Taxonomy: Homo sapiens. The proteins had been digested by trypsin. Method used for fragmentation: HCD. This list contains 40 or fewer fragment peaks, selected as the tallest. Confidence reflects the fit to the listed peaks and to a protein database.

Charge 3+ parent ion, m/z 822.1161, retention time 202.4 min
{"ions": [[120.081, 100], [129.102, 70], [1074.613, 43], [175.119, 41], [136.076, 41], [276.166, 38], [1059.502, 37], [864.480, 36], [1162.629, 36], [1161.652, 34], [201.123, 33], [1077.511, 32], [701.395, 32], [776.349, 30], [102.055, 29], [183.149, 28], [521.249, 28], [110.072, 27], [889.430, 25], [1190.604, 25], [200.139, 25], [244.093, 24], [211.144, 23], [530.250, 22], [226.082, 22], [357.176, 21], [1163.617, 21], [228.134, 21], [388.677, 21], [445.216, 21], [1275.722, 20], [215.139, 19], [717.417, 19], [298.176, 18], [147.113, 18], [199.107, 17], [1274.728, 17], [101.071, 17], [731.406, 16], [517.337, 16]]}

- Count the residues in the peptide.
  21 residues.

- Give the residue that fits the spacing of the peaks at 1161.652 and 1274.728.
  The peaks are 113.076 apart, matching leucine or isoleucine (L/I) with residue mass 113.084.

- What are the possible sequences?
  RPFSQC(+57.02)LSTIISPLFAELKEK (99%)

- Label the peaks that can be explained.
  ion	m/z
immonium Q	101.071
immonium E	102.055
immonium F	120.081
y1-H2O	129.102
y1	147.113
int(PL-CO)	183.149
int(LS)	201.123
int(PL)	211.144
int(TI)	215.139
int(ISP)	298.176
b6(2+)	388.677
b7(2+)	445.216
y4	517.337
b9-H2O(2+)	530.250
y6	717.417
b6	776.349
y7	864.480
b7	889.430
b9-H2O	1059.502
y9	1074.613
b9	1077.511
y10	1161.652
b10	1190.604
y11	1274.728
y11 13C	1275.722

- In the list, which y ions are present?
  y1, y4, y6, y7, y9, y10 and y11.

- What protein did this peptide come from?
  Serine/threonine-protein kinase 24 (STK24, Q9Y6E0), residues 370 to 390.